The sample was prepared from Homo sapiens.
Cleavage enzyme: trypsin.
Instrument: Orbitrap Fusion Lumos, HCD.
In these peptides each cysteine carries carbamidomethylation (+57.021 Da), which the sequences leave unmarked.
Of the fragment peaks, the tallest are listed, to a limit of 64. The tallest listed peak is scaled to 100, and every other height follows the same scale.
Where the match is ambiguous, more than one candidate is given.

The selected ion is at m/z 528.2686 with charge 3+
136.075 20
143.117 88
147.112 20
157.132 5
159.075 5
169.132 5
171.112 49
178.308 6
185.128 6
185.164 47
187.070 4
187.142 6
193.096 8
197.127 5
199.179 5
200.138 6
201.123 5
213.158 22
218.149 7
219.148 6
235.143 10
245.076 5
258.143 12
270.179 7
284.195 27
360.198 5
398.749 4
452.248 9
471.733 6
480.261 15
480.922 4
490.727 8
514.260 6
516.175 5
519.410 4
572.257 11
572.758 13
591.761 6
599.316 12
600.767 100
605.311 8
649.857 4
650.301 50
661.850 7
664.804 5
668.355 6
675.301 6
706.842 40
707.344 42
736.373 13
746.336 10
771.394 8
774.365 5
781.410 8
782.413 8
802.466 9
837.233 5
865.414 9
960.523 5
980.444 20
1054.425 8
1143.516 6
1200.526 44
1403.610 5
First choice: AVLVGYDEHFSFAK, 99%
Mods: none; Mass error: +0.8 ppm; Explained intensity: 74%; Bond coverage: 11 of 13; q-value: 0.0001; From protein: Chronophin (PDXP, Q96GD0); Organism: Homo sapiens; Neutral mass: 1581.784 Da
Peak annotations:
136.075 20 imm Y
143.117 88 a2
147.112 20 y1
157.132 5 unknown
159.075 5 unknown
169.132 5 unknown
171.112 49 b2
178.308 6 unknown
185.128 6 unknown
185.164 47 internal VL-CO
187.070 4 unknown
187.142 6 unknown
193.096 8 unknown
197.127 5 unknown
199.179 5 unknown
200.138 6 y2-H2O
201.123 5 y2-NH3
213.158 22 internal VL
218.149 7 y2
219.148 6 unknown
235.143 10 unknown
245.076 5 internal DE
258.143 12 unknown
270.179 7 internal LVG
284.195 27 b3
360.198 5 unknown
398.749 4 unknown
452.248 9 y4
471.733 6 unknown
480.261 15 unknown
480.922 4 unknown
490.727 8 y8(2+)
514.260 6 unknown
516.175 5 unknown
519.410 4 unknown
572.257 11 y9(2+)
572.758 13 y9(2+)+i
591.761 6 y10-H2O(2+)
599.316 12 y5
600.767 100 y10(2+)
605.311 8 unknown
649.857 4 unknown
650.301 50 y11(2+)
661.850 7 unknown
664.804 5 unknown
668.355 6 unknown
675.301 6 unknown
706.842 40 y12(2+)
707.344 42 y12(2+)+i
736.373 13 y6
746.336 10 unknown
771.394 8 unknown
774.365 5 unknown
781.410 8 unknown
782.413 8 unknown
802.466 9 unknown
837.233 5 unknown
865.414 9 y7
960.523 5 unknown
980.444 20 y8
1054.425 8 unknown
1143.516 6 unknown
1200.526 44 y10
1403.610 5 unknown